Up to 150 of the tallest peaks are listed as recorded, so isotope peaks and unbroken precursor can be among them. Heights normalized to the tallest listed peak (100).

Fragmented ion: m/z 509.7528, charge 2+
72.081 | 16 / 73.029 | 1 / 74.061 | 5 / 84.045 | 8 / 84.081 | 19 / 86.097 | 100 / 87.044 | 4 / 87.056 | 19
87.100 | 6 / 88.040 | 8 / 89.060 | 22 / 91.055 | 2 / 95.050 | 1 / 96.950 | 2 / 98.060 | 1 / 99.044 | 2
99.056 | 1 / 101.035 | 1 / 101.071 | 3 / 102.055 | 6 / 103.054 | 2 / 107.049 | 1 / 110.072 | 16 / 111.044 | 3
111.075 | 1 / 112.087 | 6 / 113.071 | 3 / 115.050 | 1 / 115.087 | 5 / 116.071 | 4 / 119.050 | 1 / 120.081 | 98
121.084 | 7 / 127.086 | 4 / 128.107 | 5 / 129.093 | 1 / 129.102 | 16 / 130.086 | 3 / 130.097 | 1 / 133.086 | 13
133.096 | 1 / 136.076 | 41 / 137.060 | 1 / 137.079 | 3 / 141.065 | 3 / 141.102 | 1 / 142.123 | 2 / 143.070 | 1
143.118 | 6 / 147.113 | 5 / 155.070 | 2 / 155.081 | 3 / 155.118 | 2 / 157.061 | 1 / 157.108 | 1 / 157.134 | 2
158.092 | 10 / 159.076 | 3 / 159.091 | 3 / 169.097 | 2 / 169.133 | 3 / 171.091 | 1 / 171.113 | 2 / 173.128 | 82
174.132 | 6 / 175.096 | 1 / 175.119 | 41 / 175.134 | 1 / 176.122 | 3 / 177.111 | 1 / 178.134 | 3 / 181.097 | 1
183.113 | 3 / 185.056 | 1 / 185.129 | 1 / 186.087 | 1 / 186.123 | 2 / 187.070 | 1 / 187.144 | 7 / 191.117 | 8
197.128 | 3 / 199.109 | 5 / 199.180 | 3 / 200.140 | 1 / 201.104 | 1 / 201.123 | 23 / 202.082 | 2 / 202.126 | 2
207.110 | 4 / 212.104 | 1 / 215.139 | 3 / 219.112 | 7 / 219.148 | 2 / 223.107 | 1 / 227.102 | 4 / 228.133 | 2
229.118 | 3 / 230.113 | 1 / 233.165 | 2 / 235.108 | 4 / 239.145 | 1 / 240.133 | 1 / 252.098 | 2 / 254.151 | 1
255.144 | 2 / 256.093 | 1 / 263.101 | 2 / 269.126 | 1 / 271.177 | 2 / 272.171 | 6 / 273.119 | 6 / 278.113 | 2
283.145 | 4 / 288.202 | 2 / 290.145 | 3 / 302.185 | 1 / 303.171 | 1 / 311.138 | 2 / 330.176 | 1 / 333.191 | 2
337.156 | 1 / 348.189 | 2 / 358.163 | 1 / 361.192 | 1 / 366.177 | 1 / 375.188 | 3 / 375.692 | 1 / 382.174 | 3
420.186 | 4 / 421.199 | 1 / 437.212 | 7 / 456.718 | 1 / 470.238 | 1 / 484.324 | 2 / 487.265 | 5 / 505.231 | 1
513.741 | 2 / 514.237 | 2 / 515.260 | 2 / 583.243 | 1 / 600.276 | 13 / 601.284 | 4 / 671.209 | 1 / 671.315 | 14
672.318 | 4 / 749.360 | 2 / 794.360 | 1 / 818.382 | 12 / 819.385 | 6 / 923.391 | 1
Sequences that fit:
  SLFAYFDR [high, 99%]
Chemical formula: C49H67N11O13; Calculated mass: 1017.4920 Da; Explained intensity: 61%; Backbone bonds with an ion: 6 of 7; Measured neutral mass: 1017.491 Da; Termini: one end was not made by the enzyme; Residues whose order the peaks leave open: S1-L2
Fragment ions:
mz,ion
86.10,imm L/I
87.10,imm L/I iso1
88.04,imm D
112.09,imm R-NH3
120.08,imm F
121.08,imm F iso1
136.08,imm Y
137.08,imm Y iso1
157.11,y1-H2O
158.09,y1-NH3
173.13,a2
174.13,a2 iso1
175.12,y1
175.13,a2 iso2
176.12,y1 iso1
183.11,b2-H2O
191.12,internal FA-CO
201.12,b2
202.13,b2 iso1
219.11,internal FA
235.11,internal AY
263.10,internal FD
273.12,y2-NH3
283.15,internal YF-CO
290.15,y2
311.14,internal YF
348.19,b3
382.17,internal FAY
420.19,y3-NH3
437.21,y3
600.28,y4
601.28,y4 iso1
671.32,y5
672.32,y5 iso1
818.38,y6
819.39,y6 iso1

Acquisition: Digestion: trypsin. Acquired with HCD fragmentation.